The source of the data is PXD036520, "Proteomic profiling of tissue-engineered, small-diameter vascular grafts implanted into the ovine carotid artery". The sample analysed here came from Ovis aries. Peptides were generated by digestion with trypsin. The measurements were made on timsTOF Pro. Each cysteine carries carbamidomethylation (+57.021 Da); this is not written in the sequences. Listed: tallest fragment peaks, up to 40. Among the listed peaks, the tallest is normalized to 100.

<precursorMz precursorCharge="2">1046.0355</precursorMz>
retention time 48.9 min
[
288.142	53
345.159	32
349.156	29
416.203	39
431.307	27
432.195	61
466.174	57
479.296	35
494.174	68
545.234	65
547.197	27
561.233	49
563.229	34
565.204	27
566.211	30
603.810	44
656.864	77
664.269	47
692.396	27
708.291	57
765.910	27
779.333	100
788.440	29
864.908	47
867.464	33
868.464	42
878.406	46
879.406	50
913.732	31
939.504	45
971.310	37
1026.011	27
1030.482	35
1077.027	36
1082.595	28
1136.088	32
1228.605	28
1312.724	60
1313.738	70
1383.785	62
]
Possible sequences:
- ACIAEKLGGSLIVAFEGCPV (probable)
Modifications: only the fixed ones
Monoisotopic mass: 2090.0540 Da
Explained intensity: 47%
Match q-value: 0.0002
Residues the ladder does not order: A1-I3, K6-I12, G17-V20
Labelled peaks: 432.20 = y4 | 561.23 = y5 | 708.29 = y6 | 779.33 = y7 | 878.41 = y8 | 345.16 = b3 | 416.20 = b4 | 545.23 = b5 | 1312.72 = b13 | 656.86 = b13²⁺ | 1383.79 = b14 | 692.40 = b14²⁺ | 765.91 = b15²⁺ | 879.41 = y8 M+1 | 1313.74 = b13 M+1